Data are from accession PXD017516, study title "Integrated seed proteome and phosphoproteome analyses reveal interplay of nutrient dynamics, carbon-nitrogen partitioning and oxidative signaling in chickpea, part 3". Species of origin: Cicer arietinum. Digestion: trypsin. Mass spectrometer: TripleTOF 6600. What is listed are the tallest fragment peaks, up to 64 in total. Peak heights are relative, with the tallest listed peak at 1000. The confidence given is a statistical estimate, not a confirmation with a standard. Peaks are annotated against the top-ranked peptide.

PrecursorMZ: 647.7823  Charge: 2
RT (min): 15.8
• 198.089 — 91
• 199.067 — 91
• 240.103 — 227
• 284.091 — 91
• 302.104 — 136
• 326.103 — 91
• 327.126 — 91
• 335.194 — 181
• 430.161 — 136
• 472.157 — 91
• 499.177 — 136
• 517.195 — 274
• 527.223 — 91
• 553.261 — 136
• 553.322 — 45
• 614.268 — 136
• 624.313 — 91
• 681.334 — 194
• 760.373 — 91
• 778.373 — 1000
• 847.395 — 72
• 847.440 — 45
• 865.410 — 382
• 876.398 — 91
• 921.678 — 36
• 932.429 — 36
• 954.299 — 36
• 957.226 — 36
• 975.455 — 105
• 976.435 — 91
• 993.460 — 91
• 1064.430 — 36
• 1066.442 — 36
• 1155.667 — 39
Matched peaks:
  284.091 b3-H2O
  302.104 b3
  335.194 y3
  430.161 b4
  499.177 b5-H2O
  517.195 b5
  553.261 y5
  624.313 y6
  681.334 y7
  760.373 y8-H2O
  778.373 y8
  847.395 y9-H2O
  865.410 y9
  975.455 y10-H2O
  976.435 y10-NH3
  993.460 y10
Likeliest peptide: DGEQSPGASMTSK (confidence 0.99)
Mods: none
Molecular formula: C50H83N15O23S
Calculated monoisotopic mass: 1293.5507 Da
Error: -0.5 ppm
Share of listed intensity explained: 70%
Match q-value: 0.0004
Protein: 2-isopropylmalate synthase (LOC101494159, A0A3Q7YA40)
Protein's organism: Cicer arietinum
Precursor neutral mass: 1293.550 Da